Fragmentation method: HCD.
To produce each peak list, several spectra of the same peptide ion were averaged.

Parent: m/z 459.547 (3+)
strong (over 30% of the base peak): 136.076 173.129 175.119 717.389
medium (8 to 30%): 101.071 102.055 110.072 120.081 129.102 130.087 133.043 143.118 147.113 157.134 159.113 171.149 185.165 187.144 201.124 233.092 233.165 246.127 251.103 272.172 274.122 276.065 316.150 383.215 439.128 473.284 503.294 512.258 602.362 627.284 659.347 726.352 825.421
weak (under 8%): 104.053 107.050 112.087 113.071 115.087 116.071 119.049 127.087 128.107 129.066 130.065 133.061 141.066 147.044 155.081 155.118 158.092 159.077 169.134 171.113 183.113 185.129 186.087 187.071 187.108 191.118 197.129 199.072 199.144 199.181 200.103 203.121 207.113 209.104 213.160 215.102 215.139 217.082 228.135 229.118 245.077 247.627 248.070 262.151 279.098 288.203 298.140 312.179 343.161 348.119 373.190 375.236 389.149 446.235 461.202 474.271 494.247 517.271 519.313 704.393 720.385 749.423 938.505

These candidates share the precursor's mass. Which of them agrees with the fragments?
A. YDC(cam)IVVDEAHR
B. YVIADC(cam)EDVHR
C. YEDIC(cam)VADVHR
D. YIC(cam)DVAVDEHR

YDC(cam)IVVDEAHR (A). Looking at matched b and y ions, we get 10 for A, 2 for B, 2 for C and 4 for D.

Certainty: firm, 99%
Peaks accounted for: immonium E 102.06, immonium H 110.07, immonium R-NH3 112.09, immonium C(cam) 133.04, immonium Y 136.08, y1-NH3 158.09, y1 175.12, y4-H2O²⁺ 247.63, a2 251.10, b2 279.10, y2 312.18, internal C(cam)IV 373.19, y3 383.22, internal DC(cam)I 389.15, b3 439.13, y4-H2O 494.25, y4 512.26, y5 627.28, y6 726.35, y7 825.42, y8 938.51